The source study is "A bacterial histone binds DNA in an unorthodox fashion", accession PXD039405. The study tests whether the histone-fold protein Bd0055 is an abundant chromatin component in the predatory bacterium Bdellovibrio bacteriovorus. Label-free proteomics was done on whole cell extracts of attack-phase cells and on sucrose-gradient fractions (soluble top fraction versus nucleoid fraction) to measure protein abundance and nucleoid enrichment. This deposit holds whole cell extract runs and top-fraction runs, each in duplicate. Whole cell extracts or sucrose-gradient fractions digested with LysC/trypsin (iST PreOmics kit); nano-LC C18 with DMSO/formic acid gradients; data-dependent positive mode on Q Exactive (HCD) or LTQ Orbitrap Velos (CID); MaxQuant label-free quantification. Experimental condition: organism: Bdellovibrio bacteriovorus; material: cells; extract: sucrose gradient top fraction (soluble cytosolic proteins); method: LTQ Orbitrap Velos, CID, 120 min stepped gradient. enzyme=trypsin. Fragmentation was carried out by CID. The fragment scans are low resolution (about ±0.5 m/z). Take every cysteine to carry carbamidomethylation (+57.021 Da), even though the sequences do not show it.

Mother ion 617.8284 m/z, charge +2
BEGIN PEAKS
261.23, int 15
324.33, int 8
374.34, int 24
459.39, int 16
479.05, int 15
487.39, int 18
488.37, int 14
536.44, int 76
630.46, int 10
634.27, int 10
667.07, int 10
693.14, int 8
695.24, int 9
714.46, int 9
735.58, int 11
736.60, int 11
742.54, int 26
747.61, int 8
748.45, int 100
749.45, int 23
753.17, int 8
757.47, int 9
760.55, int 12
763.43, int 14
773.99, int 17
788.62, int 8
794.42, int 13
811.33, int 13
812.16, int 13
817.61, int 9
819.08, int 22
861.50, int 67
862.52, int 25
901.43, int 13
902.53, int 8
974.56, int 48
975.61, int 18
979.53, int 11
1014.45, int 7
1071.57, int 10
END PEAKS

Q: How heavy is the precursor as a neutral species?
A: Take the m/z, subtract 1.00728, multiply what remains by 2, and you get 1233.642 Da.

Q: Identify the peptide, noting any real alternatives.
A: YPLIMENLNK
Est. probability: 99%

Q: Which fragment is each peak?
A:
  748.45 y6
  536.44 y9++
  861.50 y7
  974.56 y8 or b8
  862.52 y7 13C
  374.34 y3 or b3
  749.45 y6 13C
  487.39 b4
  459.39 a4
  261.23 b2 or y2
  488.37 y4
  1071.57 y9 or b9-NH3
  747.61 b6

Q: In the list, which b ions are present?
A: b4 and b6.

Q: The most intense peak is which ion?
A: The ion y6 gives the peak at m/z 748.45; it corresponds to the last 6 residues (MENLNK), charge 1+.